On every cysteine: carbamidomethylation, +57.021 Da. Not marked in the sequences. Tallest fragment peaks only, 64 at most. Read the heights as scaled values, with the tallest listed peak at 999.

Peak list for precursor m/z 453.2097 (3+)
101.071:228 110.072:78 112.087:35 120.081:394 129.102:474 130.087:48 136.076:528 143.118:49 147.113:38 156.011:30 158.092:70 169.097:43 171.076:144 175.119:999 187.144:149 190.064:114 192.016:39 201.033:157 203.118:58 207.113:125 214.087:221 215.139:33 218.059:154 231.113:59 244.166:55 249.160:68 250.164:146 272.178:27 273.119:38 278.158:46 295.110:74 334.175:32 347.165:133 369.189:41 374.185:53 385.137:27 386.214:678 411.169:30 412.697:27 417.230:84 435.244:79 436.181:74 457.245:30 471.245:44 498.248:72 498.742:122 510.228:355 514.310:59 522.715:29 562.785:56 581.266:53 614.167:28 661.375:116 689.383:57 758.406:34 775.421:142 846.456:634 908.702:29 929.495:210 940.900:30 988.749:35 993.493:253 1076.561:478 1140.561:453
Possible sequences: {"GCFM(ox)ANFKPNR": "99%"}
Chemical formula: C58H88N18O16S2
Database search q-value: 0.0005
Organism: Flavobacterium johnsoniae
Measured neutral mass: 1356.607 Da
Ion assignments: 175.119 y1 +R; 386.214 y3 +PN; 514.310 y4 +K; 661.375 y5 +F; 775.421 y6 +N; 846.456 y7 +A; 993.493 y8 +M(ox); 1140.561 y9 +F; 218.059 b2 +GC; 158.092 y1-NH3; 369.189 y3-NH3; 929.495 y8-CH4SO; 1076.561 y9-CH4SO; 190.064 a2; 295.110 internal FM(ox); 112.087 Imm-R-NH3; 120.081 Imm-F

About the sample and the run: The sample was taken from Flavobacterium johnsoniae. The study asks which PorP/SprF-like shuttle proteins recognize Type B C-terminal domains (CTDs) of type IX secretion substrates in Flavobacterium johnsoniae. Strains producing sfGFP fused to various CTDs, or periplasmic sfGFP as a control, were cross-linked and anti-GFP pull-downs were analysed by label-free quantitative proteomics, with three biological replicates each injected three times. Proteolytic enzyme: trypsin. What were the spectra measured on? Q Exactive Plus. Charge deconvolution was applied to those fragments whose charge was readable.